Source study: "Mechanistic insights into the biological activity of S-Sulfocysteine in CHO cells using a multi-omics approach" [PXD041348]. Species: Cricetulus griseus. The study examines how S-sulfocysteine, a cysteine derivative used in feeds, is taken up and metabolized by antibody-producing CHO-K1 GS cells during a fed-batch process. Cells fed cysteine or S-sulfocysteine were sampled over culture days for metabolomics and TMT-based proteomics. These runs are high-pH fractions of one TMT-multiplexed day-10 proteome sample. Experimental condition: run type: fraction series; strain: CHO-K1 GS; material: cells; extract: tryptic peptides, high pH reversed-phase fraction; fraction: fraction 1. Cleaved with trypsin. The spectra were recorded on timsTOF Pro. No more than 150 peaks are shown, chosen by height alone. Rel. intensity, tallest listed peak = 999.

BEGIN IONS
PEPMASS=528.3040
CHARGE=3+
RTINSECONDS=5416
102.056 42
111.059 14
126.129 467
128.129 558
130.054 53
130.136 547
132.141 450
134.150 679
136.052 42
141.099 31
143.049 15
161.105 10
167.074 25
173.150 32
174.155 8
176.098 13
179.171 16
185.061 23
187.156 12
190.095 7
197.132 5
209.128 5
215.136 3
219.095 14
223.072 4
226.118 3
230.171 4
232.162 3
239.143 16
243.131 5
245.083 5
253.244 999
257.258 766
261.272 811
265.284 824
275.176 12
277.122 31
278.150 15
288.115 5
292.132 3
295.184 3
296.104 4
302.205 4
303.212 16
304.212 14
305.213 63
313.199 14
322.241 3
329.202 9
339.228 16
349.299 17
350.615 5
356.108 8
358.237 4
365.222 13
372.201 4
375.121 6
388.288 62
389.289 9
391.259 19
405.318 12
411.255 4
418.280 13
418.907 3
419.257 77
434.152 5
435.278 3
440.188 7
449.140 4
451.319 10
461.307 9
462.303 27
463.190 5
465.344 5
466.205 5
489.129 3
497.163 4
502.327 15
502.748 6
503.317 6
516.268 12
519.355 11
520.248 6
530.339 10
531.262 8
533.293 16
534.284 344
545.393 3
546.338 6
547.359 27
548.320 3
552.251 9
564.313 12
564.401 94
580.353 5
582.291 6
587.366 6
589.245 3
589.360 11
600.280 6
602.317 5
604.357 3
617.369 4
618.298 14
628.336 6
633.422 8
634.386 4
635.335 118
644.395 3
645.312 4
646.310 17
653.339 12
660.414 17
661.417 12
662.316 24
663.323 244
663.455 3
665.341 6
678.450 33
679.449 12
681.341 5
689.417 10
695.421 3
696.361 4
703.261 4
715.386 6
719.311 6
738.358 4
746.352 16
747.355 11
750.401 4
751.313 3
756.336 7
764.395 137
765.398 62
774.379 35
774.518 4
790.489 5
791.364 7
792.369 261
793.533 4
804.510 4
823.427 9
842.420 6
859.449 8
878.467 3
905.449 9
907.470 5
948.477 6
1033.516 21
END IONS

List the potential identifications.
{"[+304.2071]-NDEELNK[+304.2071]L": "99%"}

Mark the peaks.
102.056	immonium E
126.129	reporter
128.129	reporter
130.136	reporter
132.141	reporter
134.150	reporter
305.213	tag ion
391.259	a1+
419.257	b1+
516.268	b2-H2O+
534.284	b2+
564.401	y2+
635.335	a3+
645.312	b3-H2O+
646.310	b3-NH3+
663.323	b3+
678.450	y3+
679.449	y3+ 13C
792.369	b4+
905.449	b5+

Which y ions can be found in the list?
y2 and y3.

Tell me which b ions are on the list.
b1, b2, b3, b4 and b5.

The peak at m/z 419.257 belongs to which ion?
m/z 419.257 corresponds to b1+, i.e. the first residue (N), charge 1+.

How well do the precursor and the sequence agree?
That is an error of +2.7 ppm, since the calculated m/z is 528.3026.